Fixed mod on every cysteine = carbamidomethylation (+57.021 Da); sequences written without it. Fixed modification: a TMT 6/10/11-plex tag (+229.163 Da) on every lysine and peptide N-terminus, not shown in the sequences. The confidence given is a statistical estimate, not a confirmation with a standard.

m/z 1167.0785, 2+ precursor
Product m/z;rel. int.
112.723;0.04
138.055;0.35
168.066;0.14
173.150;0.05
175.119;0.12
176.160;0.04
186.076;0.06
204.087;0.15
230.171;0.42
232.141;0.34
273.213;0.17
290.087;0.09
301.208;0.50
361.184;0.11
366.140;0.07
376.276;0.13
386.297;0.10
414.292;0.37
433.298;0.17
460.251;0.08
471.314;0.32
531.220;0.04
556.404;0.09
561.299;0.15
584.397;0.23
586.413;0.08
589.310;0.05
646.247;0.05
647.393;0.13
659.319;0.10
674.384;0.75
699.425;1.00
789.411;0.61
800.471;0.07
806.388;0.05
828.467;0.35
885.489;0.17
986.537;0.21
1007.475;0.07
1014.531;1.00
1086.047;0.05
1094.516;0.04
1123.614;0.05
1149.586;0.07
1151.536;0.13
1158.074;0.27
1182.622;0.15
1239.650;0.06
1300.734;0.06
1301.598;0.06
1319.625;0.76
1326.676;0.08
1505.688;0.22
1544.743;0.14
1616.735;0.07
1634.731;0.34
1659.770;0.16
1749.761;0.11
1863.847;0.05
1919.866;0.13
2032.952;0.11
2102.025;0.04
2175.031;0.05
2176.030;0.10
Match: ALGLDEGEPAGSW(diox)DLTVEGR (prob. 0.90)
PTMs: dioxidation on W13
Theoretical neutral mass: 2332.1386 Da
Precursor error: +1.7 ppm
Share of listed intensity explained: 82%
Bonds covered: 18 of 19
Protein match: Carboxypeptidase N subunit 2 (Cpn2, Q9DBB9)
Protein positions: 456-475
Protein's organism: Mus musculus
Observed mass: 2332.142 Da
Interpreted peaks: {"175.119": "y1+", "230.171": "cleaved tag", "232.141": "y2+", "273.213": "a1+", "301.208": "b1+", "361.184": "y3+", "386.297": "a2+", "414.292": "b2+", "460.251": "y4+", "471.314": "b3+", "531.220": "int PAGSW(diox)", "556.404": "a4+", "561.299": "y5+", "584.397": "b4+", "646.247": "int PAGSW(diox)D", "674.384": "y6+", "699.425": "b5+", "789.411": "y7+", "800.471": "a6+", "828.467": "b6+", "885.489": "b7+", "986.537": "a8+", "1007.475": "y8+", "1014.531": "b8+", "1094.516": "y9+", "1151.536": "y10+", "1158.074": "parent-H2O++", "1182.622": "b10+", "1239.650": "b11+", "1319.625": "y12+", "1326.676": "b12+", "1505.688": "y14+", "1544.743": "b13+", "1616.735": "y15-H2O+", "1634.731": "y15+", "1659.770": "b14+", "1749.761": "y16+", "1919.866": "y18+", "2032.952": "y19+", "2102.025": "b18+"}

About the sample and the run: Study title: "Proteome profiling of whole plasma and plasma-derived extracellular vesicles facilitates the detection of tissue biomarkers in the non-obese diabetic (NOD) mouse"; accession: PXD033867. The sample originates from Mus musculus. Plasma from pre-diabetic NOD mice (a type 1 diabetes model) was profiled as whole depleted plasma and as plasma-derived extracellular vesicle fractions. The aim was to test whether parallel analysis increases proteome depth and helps find tissue-enriched proteins. Conditions of this sample: strain: NOD; fraction: HiRIEF fraction 02. Digestion protease: trypsin. Note that the data were acquired on Q Exactive HF with HCD fragmentation.